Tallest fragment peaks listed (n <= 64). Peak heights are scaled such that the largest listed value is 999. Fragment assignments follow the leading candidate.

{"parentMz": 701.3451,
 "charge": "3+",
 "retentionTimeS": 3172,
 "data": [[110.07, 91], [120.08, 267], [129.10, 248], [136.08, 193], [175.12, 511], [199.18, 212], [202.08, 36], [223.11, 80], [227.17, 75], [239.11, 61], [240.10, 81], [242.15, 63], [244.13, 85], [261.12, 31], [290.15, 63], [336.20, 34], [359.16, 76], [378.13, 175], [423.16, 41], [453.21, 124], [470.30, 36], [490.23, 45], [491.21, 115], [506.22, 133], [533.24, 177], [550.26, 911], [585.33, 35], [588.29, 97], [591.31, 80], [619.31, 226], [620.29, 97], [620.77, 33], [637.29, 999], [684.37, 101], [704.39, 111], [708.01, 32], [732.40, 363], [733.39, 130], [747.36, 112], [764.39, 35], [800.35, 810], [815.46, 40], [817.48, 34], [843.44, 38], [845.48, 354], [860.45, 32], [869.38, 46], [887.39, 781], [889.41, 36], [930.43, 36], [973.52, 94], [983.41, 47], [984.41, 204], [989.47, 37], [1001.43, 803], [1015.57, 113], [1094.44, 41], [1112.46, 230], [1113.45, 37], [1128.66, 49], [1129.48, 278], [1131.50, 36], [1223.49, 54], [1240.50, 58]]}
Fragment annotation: 120.08 -> imm F, 136.08 -> imm Y, 175.12 -> y1, 199.18 -> a2, 202.08 -> internal NS, 227.17 -> b2, 242.15 -> internal LQ, 244.13 -> internal KD, 261.12 -> internal PY, 290.15 -> y2, 359.16 -> internal KDD, 378.13 -> internal DDF, 453.21 -> y3, 470.30 -> b4, 491.21 -> internal DDFL, 506.22 -> internal KDDF, 533.24 -> y4-NH3, 550.26 -> y4, 585.33 -> b5, 620.77 -> y10-NH3(2+), 637.29 -> y5, 732.40 -> b6, 800.35 -> y6, 817.48 -> a7, 845.48 -> b7, 869.38 -> y7-H2O, 887.39 -> y7, 973.52 -> b8, 983.41 -> y8-H2O, 984.41 -> y8-NH3, 1001.43 -> y8, 1112.46 -> y9-NH3, 1129.48 -> y9, 1240.50 -> y10-NH3
Match: LLKDDFLQQNSYSPYDR (prob. 0.99)
Modifications: none
Molecular formula: C94H140N24O31
Calculated mass: 2101.0116 Da
Precursor error: +0.9 ppm
Bonds covered: 14 of 16
Taxon: Apis mellifera
Observed mass: 2101.013 Da
Order not fixed by the main ion series: K3-D4

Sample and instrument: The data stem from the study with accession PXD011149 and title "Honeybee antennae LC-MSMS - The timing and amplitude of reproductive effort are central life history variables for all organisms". In terms of species, the sample is from Apis mellifera. The peptides result from digestion with trypsin. Analysis was carried out on Q Exactive.